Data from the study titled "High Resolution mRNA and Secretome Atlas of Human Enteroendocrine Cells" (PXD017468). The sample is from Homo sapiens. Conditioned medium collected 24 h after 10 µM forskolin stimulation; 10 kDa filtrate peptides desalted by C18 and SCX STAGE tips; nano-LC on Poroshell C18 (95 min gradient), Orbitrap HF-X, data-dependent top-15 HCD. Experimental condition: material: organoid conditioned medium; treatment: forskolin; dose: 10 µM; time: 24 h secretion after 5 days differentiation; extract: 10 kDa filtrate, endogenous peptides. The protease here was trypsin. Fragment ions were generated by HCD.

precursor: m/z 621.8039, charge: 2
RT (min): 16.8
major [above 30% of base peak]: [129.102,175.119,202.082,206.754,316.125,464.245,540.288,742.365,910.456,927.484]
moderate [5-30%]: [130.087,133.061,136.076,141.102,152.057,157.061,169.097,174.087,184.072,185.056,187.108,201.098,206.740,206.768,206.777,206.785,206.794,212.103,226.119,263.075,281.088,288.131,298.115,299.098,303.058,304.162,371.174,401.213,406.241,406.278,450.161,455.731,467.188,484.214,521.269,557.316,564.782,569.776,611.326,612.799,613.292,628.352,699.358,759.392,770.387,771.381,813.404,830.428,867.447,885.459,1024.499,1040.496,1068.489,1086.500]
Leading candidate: NSNPAMAPRER (99%)
PTMs: none | Formula: C49H83N19O17S | Precursor error: -0.2 ppm | Explained intensity: 69% | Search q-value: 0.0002 | From protein: Somatostatin (SST, P61278) | Organism: Homo sapiens | Neutral mass: 1241.593 Da | Peptide ends: one end was not made by the enzyme
Ion assignments:
ion	m/z
b(2)	202.082
y(1)	175.119
y(8)	927.484
y(8)-NH3	910.456
y(8) 2+	464.245
y(4)-NH3	540.288
b(3)	316.125
y(6)-NH3	742.365
precursor-NH3 2+	613.292
y(5)-NH3	611.326
y(4)	557.316
a(2)	174.087
y(6)	759.392
b(10)	1068.489
b(5)-NH3	467.188
y(5)	628.352
b(3)-NH3	299.098
y(7)-NH3	813.404
y(7)	830.428
a(10)	1040.496
b(3)-H2O	298.115
internal PA-CO	141.102
internal NP	212.103
y(10) 2+	564.782
b(2)-H2O	184.072
b(2)-NH3	185.056
y(9) 2+	521.269
y(2)	304.162
y(8)-NH3 2+	455.731
internal PA	169.097
precursor-H2O 2+	612.799
internal PAMA	371.174
y(9)-NH3	1024.499
b(5)	484.214
a(3)	288.131